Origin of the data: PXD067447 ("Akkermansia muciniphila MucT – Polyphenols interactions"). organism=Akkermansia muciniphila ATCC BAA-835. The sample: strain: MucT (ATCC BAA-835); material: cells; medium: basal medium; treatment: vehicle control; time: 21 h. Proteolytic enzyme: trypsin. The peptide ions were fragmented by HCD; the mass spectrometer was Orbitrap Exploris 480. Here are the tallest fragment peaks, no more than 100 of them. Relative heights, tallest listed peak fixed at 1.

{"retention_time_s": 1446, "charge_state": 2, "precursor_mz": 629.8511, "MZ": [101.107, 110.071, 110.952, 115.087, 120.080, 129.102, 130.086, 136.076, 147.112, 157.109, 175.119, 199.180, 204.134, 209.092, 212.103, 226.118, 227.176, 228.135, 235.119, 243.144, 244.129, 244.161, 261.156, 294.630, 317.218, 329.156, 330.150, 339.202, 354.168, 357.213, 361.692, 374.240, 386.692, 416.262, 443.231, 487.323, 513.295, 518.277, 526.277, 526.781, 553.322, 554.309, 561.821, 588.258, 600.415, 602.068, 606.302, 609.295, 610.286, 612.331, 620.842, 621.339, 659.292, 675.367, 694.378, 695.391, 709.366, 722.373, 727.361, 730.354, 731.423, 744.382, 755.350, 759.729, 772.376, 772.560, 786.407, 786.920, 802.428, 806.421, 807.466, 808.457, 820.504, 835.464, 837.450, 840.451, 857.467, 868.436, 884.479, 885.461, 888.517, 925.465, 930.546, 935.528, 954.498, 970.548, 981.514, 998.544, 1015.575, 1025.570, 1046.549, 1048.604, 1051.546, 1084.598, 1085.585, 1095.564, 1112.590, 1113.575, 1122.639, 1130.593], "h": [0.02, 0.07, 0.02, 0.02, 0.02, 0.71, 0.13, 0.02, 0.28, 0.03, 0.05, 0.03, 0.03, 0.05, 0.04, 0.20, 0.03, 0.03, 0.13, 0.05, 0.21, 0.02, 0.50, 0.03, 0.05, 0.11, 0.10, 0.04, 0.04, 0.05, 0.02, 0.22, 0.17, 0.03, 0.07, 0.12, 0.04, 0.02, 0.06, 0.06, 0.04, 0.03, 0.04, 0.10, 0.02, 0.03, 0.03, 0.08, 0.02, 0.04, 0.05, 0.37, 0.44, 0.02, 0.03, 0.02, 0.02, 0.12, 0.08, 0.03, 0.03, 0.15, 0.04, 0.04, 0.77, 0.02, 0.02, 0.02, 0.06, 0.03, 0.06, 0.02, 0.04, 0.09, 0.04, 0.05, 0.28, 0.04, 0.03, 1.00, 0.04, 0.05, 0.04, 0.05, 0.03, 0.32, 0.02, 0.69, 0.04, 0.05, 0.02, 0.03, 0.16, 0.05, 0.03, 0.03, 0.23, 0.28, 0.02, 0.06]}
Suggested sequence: RGDMQALLLNK
Confidence in the match: 99%
Theoretical neutral mass: 1257.6863 Da
Backbone bonds with an ion: 7 of 10
Species: Akkermansia muciniphila
Observed mass: 1257.688 Da
Marked peaks:
m/z 147.112: y1
m/z 261.156: y2
m/z 374.240: y3
m/z 487.323: y4
m/z 930.546: y8
m/z 329.156: b3
m/z 588.258: b5
m/z 294.630: b5²⁺
m/z 659.292: b6
m/z 330.150: b6²⁺
m/z 772.376: b7
m/z 386.692: b7²⁺
m/z 885.461: b8
m/z 443.231: b8²⁺
m/z 998.544: b9
m/z 1112.590: b10
m/z 129.102: y1-H2O
m/z 130.086: y1-NH3
m/z 243.144: y2-H2O
m/z 244.129: y2-NH3
m/z 357.213: y3-NH3
m/z 755.350: b7-NH3
m/z 868.436: b8-NH3
m/z 981.514: b9-NH3
m/z 1095.564: b10-NH3
m/z 744.382: a7
m/z 857.467: a8
m/z 970.548: a9
m/z 1084.598: a10
m/z 620.842: prec-H2O²⁺
m/z 621.339: prec-NH3²⁺
m/z 199.180: int(LL-CO)
m/z 227.176: int(LL)
m/z 228.135: int(LN)
m/z 101.107: imm. K